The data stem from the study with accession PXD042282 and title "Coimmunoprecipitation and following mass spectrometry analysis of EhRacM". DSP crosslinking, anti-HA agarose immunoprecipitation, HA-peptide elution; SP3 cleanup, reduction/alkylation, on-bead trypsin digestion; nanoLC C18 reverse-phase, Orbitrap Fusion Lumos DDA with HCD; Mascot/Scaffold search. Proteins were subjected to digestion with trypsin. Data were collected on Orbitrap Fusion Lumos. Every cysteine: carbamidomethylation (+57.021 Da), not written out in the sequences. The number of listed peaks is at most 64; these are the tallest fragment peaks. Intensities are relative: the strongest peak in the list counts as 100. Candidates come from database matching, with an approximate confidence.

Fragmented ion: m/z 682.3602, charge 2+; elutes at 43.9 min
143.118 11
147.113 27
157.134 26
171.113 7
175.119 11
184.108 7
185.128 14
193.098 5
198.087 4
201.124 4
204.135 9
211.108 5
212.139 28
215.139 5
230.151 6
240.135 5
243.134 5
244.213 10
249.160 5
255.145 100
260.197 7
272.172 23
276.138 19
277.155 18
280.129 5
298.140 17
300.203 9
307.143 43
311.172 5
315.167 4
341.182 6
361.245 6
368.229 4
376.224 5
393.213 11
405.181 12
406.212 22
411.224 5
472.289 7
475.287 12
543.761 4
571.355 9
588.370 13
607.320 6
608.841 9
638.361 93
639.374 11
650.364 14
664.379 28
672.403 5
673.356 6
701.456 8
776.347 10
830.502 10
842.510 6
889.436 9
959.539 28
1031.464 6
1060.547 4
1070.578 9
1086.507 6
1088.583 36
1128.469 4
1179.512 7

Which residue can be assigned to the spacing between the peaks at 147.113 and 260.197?
Delta = 113.084; match: leucine or isoleucine (L/I) (residue mass 113.084).

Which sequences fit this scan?
M[+15.9949]KEEEIINTIK (99%)

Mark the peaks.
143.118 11 ?
147.113 27 y1+
157.134 26 ?
171.113 7 ?
175.119 11 ?
184.108 7 ?
185.128 14 ?
193.098 5 ?
198.087 4 ?
201.124 4 ?
204.135 9 ?
211.108 5 ?
212.139 28 b2-CH4SO+
215.139 5 ?
230.151 6 ?
240.135 5 ?
243.134 5 ?
244.213 10 ?
249.160 5 ?
255.145 100 ?
260.197 7 y2+
272.172 23 ?
276.138 19 b2+
277.155 18 ?
280.129 5 ?
298.140 17 ?
300.203 9 ?
307.143 43 ?
311.172 5 ?
315.167 4 ?
341.182 6 b3-CH4SO+
361.245 6 y3+
368.229 4 ?
376.224 5 ?
393.213 11 ?
405.181 12 b3+
406.212 22 ?
411.224 5 ?
472.289 7 ?
475.287 12 y4+
543.761 4 b9-H2O++
571.355 9 ?
588.370 13 y5+
607.320 6 ?
608.841 9 y10++
638.361 93 ?
639.374 11 ?
650.364 14 prec-CH4SO++
664.379 28 ?
672.403 5 ?
673.356 6 prec-H2O++
701.456 8 y6+
776.347 10 b6+
830.502 10 y7+
842.510 6 ?
889.436 9 b7+
959.539 28 y8+
1031.464 6 ?
1060.547 4 ?
1070.578 9 y9-H2O+
1086.507 6 b9-H2O+
1088.583 36 y9+
1128.469 4 ?
1179.512 7 ?

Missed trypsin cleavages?
The peptide has 1, after K2.

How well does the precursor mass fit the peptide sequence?
-0.5 ppm, based on a calculated m/z of 682.3605.